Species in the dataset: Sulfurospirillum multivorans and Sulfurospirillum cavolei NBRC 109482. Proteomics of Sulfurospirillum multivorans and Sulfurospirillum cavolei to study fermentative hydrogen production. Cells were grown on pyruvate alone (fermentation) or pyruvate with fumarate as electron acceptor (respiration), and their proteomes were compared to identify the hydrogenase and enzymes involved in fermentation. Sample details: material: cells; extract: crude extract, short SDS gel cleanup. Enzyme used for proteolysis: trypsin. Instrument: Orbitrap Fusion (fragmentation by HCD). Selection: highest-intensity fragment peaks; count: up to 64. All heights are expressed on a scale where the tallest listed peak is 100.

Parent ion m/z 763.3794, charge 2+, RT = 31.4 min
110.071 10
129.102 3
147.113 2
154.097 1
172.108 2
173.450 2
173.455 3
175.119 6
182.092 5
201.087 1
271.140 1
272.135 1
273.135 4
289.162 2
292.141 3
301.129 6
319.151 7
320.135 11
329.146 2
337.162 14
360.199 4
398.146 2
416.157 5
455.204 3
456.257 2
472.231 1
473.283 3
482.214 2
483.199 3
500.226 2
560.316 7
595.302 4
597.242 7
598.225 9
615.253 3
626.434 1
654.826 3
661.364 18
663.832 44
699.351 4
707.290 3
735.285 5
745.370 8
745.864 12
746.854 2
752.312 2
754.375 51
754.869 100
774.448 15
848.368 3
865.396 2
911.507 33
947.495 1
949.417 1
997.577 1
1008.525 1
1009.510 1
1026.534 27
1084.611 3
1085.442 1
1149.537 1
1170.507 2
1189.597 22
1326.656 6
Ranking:
  QAHYDHLTSLANR, probability 99%
Mods: none | Elemental formula: C65H100N22O21 | Theoretical neutral mass: 1524.7433 Da | Mass error: +0.6 ppm | Matched intensity: 89% | Measured neutral mass: 1524.744 Da
Marked peaks:
parent-NH3^2 754.869
parent-H2O^2 754.375
y11^2 663.832
y8 911.507
y9 1026.534
y10 1189.597
y6 661.364
y7 774.448
b3 337.162
b3-NH3 320.135
imm H 110.071
b5-NH3 598.225
y5 560.316
b3-H2O 319.151
b5-H2O 597.242
y1 175.119
y11 1326.656
internal-HY 301.129
internal-HYD 416.157
b2-H2O 182.092
b6-NH3 735.285
y3 360.199
y12^2 699.351
y10^2 595.302
internal-HY-CO 273.135
b5 615.253
b4-NH3 483.199
y11-H2O^2 654.826
y4 473.283
b7-NH3 848.368
b4 500.226
b7 865.396
y2 289.162
b6 752.312
b4-H2O 482.214
a2 172.108
y8^2 456.257
y2-NH3 272.135
b8-NH3 949.417
y9-NH3 1009.510
b10-NH3 1149.537
a4 472.231
y9-H2O 1008.525